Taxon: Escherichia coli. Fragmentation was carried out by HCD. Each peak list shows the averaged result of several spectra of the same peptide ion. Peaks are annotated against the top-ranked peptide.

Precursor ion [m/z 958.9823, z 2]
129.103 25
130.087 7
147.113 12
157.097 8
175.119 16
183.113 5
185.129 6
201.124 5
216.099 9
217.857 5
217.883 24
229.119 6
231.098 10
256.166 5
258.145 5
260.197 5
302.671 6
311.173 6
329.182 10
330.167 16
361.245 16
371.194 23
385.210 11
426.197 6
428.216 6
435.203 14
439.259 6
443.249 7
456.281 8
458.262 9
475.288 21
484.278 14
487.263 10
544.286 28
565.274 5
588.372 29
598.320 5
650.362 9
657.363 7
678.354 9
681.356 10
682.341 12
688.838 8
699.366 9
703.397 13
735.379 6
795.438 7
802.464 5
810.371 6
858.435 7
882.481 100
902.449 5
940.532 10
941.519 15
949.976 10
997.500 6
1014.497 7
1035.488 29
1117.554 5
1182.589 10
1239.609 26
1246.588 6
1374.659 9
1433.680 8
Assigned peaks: 175.12 -> y1, 487.26 -> y5, 544.29 -> y6, 657.36 -> y7, 882.48 -> y10, 997.50 -> y11, 1182.59 -> y13, 1239.61 -> y14, 688.84 -> y15^2, 1433.68 -> y16, 902.45 -> y20^2, 185.13 -> b2, 484.28 -> b5, 678.35 -> b7, 735.38 -> b8, 1035.49 -> b11, 456.28 -> a5, 650.36 -> a7, 949.98 -> p-18^2, 201.12 -> int ID-28, 216.10 -> int GGT, 229.12 -> int ID, 371.19 -> int AIDA
Proposed peptide: IAIDAGHGGQDPGAIGPGGTR
Confidence: 0.99
Could also be: none close
Modifications: none; Formula: C80H129N27O28; Explained intensity: 47%; Protein: N-acetylmuramoyl-L-alanine amidase AmiB (amiB, P26365); Protein's organism: Escherichia coli; Order not shown by the fragments: I3-A5, G9-Q10, P12-A14, P17-T20